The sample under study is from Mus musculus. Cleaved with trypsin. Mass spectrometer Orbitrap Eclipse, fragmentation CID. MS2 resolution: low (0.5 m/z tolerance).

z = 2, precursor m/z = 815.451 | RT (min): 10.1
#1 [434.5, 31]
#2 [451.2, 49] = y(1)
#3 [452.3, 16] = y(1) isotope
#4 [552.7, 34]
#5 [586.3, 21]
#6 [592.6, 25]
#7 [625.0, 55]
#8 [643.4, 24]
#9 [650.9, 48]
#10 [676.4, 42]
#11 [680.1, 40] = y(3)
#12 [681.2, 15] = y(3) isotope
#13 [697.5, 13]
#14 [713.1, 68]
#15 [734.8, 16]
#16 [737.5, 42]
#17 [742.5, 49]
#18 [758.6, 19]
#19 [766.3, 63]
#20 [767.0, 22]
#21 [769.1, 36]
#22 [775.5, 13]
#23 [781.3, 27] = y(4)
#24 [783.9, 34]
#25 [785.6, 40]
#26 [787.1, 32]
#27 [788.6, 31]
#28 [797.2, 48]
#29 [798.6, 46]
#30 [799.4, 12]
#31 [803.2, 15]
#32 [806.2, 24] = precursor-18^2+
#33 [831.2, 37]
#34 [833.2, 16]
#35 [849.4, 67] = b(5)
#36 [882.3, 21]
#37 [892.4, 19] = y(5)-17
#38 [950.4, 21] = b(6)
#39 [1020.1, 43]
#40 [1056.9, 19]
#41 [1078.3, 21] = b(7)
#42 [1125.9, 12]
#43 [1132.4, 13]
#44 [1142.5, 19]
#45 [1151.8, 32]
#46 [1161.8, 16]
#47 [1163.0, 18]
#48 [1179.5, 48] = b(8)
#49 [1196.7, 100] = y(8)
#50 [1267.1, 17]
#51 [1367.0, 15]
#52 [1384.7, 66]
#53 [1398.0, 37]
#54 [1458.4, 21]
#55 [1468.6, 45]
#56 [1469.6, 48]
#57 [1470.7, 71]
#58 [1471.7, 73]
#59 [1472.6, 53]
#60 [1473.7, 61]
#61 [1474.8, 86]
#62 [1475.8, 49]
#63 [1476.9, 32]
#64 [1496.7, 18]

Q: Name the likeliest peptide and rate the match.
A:
1) (tmtpro)-EASEQTQTK(tmtpro)	0.99